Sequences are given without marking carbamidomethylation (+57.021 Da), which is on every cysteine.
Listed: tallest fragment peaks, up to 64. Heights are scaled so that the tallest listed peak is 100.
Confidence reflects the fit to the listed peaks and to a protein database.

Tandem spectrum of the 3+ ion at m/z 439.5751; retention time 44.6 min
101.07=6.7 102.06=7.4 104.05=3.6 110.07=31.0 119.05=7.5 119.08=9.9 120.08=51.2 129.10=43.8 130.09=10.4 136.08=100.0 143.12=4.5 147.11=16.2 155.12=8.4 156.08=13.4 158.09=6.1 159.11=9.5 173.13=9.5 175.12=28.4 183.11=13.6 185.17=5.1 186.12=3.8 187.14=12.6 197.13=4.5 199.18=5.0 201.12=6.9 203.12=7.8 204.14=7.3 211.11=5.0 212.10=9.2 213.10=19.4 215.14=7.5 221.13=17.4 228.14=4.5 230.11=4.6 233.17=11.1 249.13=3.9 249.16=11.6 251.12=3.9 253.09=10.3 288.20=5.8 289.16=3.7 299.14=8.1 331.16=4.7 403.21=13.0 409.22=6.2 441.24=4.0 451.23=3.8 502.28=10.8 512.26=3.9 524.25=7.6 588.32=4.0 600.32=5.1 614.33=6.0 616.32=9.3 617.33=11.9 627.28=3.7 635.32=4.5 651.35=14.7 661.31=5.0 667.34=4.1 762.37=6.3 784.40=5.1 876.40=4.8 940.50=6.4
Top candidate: TFKPNLNVNNR
Est. probability: 99%
Modified residues: none | Elemental formula: C57H93N19O17 | Monoisotopic mass: 1315.6997 Da | Backbone bonds with an ion: 8 of 10 | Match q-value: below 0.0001 | Protein: Phosphatidate cytidylyltransferase, mitochondrial (PTH1, A0A1D8PND1) | Organism: Candida albicans | Precursor neutral mass: 1315.703 Da
Peak assignments: y1 (175.12), y2 (289.16), y3 (403.21), y4 (502.28), y5 (616.32), y8 (940.50), b2 (249.13), b5 (588.32), y1-NH3 (158.09), a2 (221.13), Imm-F (120.08)

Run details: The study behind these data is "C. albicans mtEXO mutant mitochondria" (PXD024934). The sample comes from Candida albicans. Sample details: material: isolated mitochondria; extract: FASP trypsin digest. The protein sample was treated with trypsin for digestion. Mass spectrometer: LTQ Orbitrap Elite. Fragmentation method: HCD.